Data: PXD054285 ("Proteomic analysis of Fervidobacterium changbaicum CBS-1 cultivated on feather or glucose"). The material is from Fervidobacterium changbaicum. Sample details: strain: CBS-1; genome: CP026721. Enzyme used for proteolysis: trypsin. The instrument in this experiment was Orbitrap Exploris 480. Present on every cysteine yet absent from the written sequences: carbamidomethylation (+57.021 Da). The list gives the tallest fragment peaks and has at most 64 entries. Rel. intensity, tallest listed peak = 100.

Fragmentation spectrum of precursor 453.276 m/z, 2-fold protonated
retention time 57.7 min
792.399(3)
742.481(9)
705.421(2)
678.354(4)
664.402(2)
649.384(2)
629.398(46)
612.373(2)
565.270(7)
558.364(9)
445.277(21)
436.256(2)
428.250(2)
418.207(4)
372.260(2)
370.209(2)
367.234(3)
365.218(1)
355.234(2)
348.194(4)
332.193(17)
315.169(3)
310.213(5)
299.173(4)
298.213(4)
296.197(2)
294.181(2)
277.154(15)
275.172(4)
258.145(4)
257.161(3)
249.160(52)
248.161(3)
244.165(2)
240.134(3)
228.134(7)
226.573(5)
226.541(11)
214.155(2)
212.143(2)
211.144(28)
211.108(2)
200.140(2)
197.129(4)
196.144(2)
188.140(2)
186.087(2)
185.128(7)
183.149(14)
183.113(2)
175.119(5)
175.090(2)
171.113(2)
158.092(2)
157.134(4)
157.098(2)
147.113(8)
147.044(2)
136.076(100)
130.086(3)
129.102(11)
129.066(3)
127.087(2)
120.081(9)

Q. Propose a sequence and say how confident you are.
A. {"YLAILGQK": "99%"}

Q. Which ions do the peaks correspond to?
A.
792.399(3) ?
742.481(9) y(7)+
705.421(2) ?
678.354(4) ?
664.402(2) ?
649.384(2) ?
629.398(46) y(6)+
612.373(2) y(6)-NH3+
565.270(7) ?
558.364(9) y(5)+
445.277(21) y(4)+
436.256(2) ?
428.250(2) y(4)-NH3+
418.207(4) ?
372.260(2) ?
370.209(2) ?
367.234(3) ?
365.218(1) ?
355.234(2) internal AILG
348.194(4) b(3)+
332.193(17) y(3)+
315.169(3) y(3)-NH3+
310.213(5) ?
299.173(4) internal LGQ
298.213(4) internal LAI
296.197(2) ?
294.181(2) ?
277.154(15) b(2)+
275.172(4) y(2)+
258.145(4) y(2)-NH3+
257.161(3) y(2)-H2O+
249.160(52) a(2)+
248.161(3) ?
244.165(2) ?
240.134(3) ?
228.134(7) ?
226.573(5) ?
226.541(11) ?
214.155(2) ?
212.143(2) ?
211.144(28) ?
211.108(2) ?
200.140(2) ?
197.129(4) ?
196.144(2) ?
188.140(2) ?
186.087(2) internal GQ
185.128(7) internal LA
183.149(14) ?
183.113(2) ?
175.119(5) ?
175.090(2) ?
171.113(2) internal LG
158.092(2) internal GQ-CO
157.134(4) internal LA-CO
157.098(2) ?
147.113(8) y(1)+
147.044(2) ?
136.076(100) imm Y
130.086(3) y(1)-NH3+
129.102(11) y(1)-H2O+
129.066(3) ?
127.087(2) ?
120.081(9) ?

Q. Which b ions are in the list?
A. b2 and b3.

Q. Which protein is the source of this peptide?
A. Diguanylate cyclase (CBS1_02115, A0ABX5QQ98), residues 463 to 470.

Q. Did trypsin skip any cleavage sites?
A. Zero.